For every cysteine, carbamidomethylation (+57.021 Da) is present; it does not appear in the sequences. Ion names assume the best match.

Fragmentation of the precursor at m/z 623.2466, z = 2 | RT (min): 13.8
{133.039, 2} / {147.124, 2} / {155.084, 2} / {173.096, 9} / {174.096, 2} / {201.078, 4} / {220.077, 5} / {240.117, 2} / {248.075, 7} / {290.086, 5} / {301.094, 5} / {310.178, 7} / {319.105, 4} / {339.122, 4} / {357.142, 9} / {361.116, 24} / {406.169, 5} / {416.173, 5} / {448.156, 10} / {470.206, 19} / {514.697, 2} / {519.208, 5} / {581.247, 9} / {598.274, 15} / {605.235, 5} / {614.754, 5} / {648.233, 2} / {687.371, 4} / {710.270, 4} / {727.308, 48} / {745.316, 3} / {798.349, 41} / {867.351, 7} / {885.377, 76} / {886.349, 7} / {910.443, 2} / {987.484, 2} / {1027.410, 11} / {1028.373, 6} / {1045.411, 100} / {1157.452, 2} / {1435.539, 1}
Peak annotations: 173.096 [a2]; 174.096 [a2 iso1]; 220.077 [internal CS-CO]; 248.075 [internal CS]; 290.086 [internal EC]; 301.094 [internal CSA-H2O]; 310.178 [y2]; 319.105 [internal CSA]; 361.116 [b3]; 416.173 [internal SAEQ]; 448.156 [b4]; 470.206 [y3]; 514.697 [y8-NH3++]; 581.247 [y4-NH3]; 598.274 [y4]; 648.233 [b6]; 710.270 [y5-NH3]; 727.308 [y5]; 798.349 [y6]; 867.351 [y7-H2O]; 885.377 [y7]; 1027.410 [y8-H2O]; 1028.373 [y8-NH3]; 1045.411 [y8]; 1157.452 [y9-NH3]
Possible identities:
1) AECSAEQCYK (very strong)
PTMs: only the fixed ones; Formula: C49H76N14O20S2; Matched intensity: 87%; Backbone bonds with an ion: 7 of 9; Observed mass: 1244.479 Da; Residues whose order the peaks leave open: A1-E2, Y9-K10

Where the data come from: Digestion enzyme: trypsin.